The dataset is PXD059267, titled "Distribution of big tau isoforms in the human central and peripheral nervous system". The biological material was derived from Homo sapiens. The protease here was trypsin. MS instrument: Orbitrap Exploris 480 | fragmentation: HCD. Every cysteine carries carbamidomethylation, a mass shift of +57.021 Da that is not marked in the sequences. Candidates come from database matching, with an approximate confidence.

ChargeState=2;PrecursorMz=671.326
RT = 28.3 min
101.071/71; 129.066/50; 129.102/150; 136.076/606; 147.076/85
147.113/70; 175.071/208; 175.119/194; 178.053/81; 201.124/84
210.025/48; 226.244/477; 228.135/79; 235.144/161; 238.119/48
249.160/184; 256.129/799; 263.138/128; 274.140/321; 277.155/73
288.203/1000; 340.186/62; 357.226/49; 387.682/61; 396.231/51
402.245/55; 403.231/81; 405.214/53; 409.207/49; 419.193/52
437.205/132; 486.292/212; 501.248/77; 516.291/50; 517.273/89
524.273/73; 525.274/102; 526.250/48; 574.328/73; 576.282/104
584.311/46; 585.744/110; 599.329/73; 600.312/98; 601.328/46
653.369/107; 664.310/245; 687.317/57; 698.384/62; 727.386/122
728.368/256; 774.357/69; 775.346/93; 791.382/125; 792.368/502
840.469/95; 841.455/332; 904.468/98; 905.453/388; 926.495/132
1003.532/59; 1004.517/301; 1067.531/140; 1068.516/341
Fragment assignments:
  101.071 imm(Q)
  136.076 imm(Y)
  147.076 a2+
  175.071 b2+
  175.119 y1+
  235.144 VY-CO internal
  249.160 YL-CO internal
  256.129 b3-H2O+
  263.138 VY internal
  274.140 b3+
  277.155 YL internal
  288.203 y2+
  403.231 y3+
  405.214 YLQ internal
  409.207 a4+
  419.193 b4-H2O+
  437.205 b4+
  517.273 y4+
  526.250 y8-NH3++
  600.312 y5-CH4SO+
  664.310 y5+
  728.368 y6-CH4SO+
  775.346 y6-NH3+
  792.368 y6+
  841.455 y7-CH4SO+
  905.453 y7+
  1004.517 y8-CH4SO+
  1068.516 y8+
Interpretation: SSVYLQM[Oxidation]NN[Deamidated]LR
How sure: 90%
Also possible: SSVYLQM[Oxidation]N[Deamidated]NLR (5%)
The peaks do not settle the modification site.
Formula: C56H92N16O20S
Cleavages seen: 9 of 10
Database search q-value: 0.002
Neutral mass: 1340.637 Da
Order not shown by the fragments: none